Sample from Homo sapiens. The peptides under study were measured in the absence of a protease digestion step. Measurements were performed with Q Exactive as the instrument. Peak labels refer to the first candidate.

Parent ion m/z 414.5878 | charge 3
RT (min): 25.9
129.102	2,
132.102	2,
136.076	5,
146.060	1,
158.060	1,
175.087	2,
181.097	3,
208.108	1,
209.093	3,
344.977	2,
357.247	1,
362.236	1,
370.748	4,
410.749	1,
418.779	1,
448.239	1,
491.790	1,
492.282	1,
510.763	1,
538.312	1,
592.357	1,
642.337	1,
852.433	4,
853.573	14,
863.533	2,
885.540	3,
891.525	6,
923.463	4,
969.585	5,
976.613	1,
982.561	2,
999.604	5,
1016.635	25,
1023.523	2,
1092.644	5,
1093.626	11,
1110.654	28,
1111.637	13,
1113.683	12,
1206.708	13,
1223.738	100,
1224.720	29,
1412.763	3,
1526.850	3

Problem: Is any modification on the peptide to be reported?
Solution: No.

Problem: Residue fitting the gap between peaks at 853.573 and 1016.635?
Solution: The gap is 163.062, which matches tyrosine (Y), residue mass 163.063.

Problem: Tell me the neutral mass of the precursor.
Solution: Result 1240.742 Da; calc: (m/z − 1.00728) × 3.

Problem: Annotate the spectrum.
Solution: y1 +L 132.102; y3 +PK 357.247; y6++ +ARR 370.748; y7 +L 853.573; y8 +Y 1016.635; y9 +P 1113.683; b8 982.561; b8++ 491.790; b9 +K 1110.654; y6-NH3++ 362.236; y7-NH3++ 418.779; y8-NH3 999.604; b2-H2O 208.108; b2-NH3 209.093; b9-H2O 1092.644; b9-NH3 1093.626; immonium Y 136.076

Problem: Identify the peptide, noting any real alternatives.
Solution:
1. QPYLARRPKL	0.99

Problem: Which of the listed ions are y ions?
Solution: y1, y3, y6, y7, y8 and y9.

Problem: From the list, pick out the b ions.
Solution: b8 and b9.

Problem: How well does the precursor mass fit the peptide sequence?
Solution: Expected m/z 414.5874; deviation +0.9 ppm.